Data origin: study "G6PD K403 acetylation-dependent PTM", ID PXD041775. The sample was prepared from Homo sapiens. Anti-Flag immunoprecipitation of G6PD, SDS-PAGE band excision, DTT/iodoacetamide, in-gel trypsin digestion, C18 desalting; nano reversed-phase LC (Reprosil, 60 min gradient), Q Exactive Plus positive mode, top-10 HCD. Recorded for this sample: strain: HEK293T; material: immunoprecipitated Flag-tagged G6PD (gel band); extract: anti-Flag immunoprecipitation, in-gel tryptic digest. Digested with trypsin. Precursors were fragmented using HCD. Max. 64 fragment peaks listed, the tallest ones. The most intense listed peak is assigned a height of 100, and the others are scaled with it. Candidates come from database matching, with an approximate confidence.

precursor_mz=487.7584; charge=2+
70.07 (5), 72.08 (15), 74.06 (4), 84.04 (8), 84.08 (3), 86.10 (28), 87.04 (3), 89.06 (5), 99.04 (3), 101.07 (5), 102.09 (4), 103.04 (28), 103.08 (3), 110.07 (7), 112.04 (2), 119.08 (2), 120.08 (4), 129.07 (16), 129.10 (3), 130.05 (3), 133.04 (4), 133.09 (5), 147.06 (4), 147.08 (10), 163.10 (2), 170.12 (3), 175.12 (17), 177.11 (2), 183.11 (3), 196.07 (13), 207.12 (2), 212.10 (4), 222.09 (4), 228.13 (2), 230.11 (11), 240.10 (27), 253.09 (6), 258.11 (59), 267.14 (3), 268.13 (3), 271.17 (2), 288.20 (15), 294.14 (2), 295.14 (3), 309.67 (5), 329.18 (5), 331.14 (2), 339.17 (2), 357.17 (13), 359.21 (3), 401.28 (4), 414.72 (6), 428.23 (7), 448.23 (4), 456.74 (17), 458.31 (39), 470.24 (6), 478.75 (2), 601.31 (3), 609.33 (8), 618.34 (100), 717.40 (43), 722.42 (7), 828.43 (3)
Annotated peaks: 175.12 (y1), 288.20 (y2), 401.28 (y3), 458.31 (y4), 618.34 (y5), 309.67 (y5^2), 717.40 (y6), 359.21 (y6^2), 130.05 (b1), 258.11 (b2), 357.17 (b3), 271.17 (y2-17), 601.31 (y5-17), 828.43 (y7-17), 414.72 (y7-17^2), 240.10 (b2-18), 339.17 (b3-18), 230.11 (a2), 329.18 (a3), 478.75 (precursor-18^2), 228.13 (internal QV), 331.14 (internal C(+57.02)GI), 72.08 (imm(V)), 74.06 (imm(T)), 84.04 (imm(Q-17)), 86.10 (imm(L/I)), 101.07 (imm(Q)), 133.04 (imm(C(cam)))
Candidate: (+27.99)-TQVC(+57.02)GILR
Probability correct: 70%
Other candidates: T(+27.99)QVC(+57.02)GILR [20%]
Source protein: Glucose-6-phosphate 1-dehydrogenase (G6PD, P11413) | Position in protein: 10-17 | Species: Homo sapiens